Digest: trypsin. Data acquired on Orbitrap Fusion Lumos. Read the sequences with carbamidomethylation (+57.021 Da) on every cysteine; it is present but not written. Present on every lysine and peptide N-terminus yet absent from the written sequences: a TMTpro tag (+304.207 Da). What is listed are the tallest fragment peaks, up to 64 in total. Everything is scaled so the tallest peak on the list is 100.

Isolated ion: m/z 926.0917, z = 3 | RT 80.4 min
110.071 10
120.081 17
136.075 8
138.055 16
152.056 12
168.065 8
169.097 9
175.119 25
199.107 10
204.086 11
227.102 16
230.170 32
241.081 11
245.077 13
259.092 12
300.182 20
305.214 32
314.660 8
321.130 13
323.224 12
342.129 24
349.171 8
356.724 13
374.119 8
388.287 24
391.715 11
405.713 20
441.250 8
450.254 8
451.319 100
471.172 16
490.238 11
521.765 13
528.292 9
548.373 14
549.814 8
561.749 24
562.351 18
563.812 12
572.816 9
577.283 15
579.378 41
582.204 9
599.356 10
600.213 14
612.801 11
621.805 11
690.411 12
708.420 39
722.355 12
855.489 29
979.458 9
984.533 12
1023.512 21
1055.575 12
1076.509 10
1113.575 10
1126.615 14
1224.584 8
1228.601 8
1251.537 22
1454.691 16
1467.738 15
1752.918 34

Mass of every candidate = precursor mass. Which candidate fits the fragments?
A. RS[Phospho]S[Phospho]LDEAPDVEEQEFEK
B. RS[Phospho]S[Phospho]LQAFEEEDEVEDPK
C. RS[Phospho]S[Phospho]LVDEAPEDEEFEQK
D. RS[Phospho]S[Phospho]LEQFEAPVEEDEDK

The answer is C. b and y ions that find a matching peak: 5 for A, 3 for B, 11 for C and 3 for D.

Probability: 0.99
Peak identities:
y1	451.319
y2	579.378
y3	708.420
whole tag	305.214
y4	855.489
b6²⁺	561.749
int PED	342.129
b7	1251.537
b4-H3PO4²⁺	405.713
y2-NH3	562.351
Imm-F	120.081
y9	1454.691
int PEDE	471.172
int PE	227.102
b7-H3PO4²⁺	577.283
int PEDEE	600.213
int DE	245.077
y3-H2O	690.411
y5	984.533
int EE	259.092
int EE-H2O	241.081
b8-H3PO4²⁺	612.801
y6	1113.575
int PE-CO	199.107
int AP	169.097
b3-H3PO4²⁺	349.171
b2²⁺	314.660
int EDE	374.119
y7	1228.601
b8-H3PO4	1224.584